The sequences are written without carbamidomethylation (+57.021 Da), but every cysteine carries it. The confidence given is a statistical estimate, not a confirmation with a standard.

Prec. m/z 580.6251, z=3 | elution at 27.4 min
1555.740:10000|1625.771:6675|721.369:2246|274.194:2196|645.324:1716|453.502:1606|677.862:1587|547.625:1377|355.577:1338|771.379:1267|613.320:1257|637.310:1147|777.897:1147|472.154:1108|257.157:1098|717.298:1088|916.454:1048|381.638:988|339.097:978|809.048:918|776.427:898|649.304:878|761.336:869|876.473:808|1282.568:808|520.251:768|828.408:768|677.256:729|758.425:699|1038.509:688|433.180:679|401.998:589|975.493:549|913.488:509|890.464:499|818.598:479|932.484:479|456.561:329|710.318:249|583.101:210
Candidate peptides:
* LADSQTYALKEMDVR | 90%
Calculated monoisotopic mass: 1738.8560 Da; Protein match: non-specific serine/threonine protein kinase (CHLRE_12g560350v5, A0A2K3D5H6); Position in protein: 31-45; Precursor neutral mass: 1738.853 Da; Order taken from the database: L1-A2, D3-Q5, T6-A8, L9-K10, M12-R15
Peak labels: {"257.157": "y2-NH3+", "520.251": "y4+", "613.320": "y10++", "649.304": "y5+", "761.336": "b7-H2O+", "890.464": "y7+", "1555.740": "y13+"}

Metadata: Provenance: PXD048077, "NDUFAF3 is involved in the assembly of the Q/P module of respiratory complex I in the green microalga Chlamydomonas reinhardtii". The sample was sourced from Chlamydomonas reinhardtii. Conditions of this sample: material: purified mitochondria; extract: immunoprecipitation eluate. Peptides were generated by digestion with trypsin. The data come from Q Exactive.